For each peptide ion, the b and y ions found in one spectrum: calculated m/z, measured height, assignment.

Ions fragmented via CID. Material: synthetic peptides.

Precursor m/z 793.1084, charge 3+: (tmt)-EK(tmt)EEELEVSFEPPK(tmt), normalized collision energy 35
[904.472,1000][b11^2] [570.381,390][y3] [722.900,230][b8^2] [766.416,210][b9^2] [376.276,170][y1]
[673.366,150][b7^2] [831.427,110][y12^2] [699.424,100][y4] [766.906,90][y11^2] [473.328,70][y2]
[933.524,70][y6] [952.998,70][b12^2] [839.951,60][b10^2] [846.492,60][y5] [552.303,50][b5^2]
[1032.593,40][y7] [608.845,30][b6^2] [716.471,30][b2] [1216.682,30][b6] [487.782,20][b4^2]
[845.513,20][b3] [1001.525,20][b13^2] [1010.056,20][y13^2] [285.694,10][y3^2] [359.213,10][b1]
[516.800,10][y7^2] [637.863,10][y9^2] [702.385,10][y10^2] [974.556,10][b4] [1103.599,10][b5]
[1345.725,10][b7] [1807.937,10][b11]

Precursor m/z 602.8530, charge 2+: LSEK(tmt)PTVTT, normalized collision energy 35
[543.324,1000][b8^2] [492.800,950][b7^2] [687.424,620][b4] [518.282,460][y5] [984.593,330][b7]
[221.113,70][y2] [885.524,70][b6] [546.311,60][y8^2] [875.540,50][y6] [438.274,30][y6^2]
[443.266,30][b6^2] [502.795,30][y7^2] [392.742,20][b5^2] [784.477,20][b5] [1004.583,20][y7]
[320.182,10][y3] [330.166,10][b3]

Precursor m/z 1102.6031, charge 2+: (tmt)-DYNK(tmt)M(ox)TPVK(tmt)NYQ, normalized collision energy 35
[930.508,1000][y11^2] [1029.568,737][b11^2] [977.562,614][y6] [948.037,526][b10^2] [891.015,333][b9^2]
[781.441,298][y4] [979.561,228][b4] [1078.609,228][y7] [1227.644,123][b6] [1423.766,105][b8]
[345.197,88][b1] [1126.597,88][b5] [791.955,70][y9^2] [622.303,53][b3] [1225.645,53][y8]
[848.976,35][y10^2] [880.509,35][y5] [1860.009,35][y11] [1582.903,18][y9]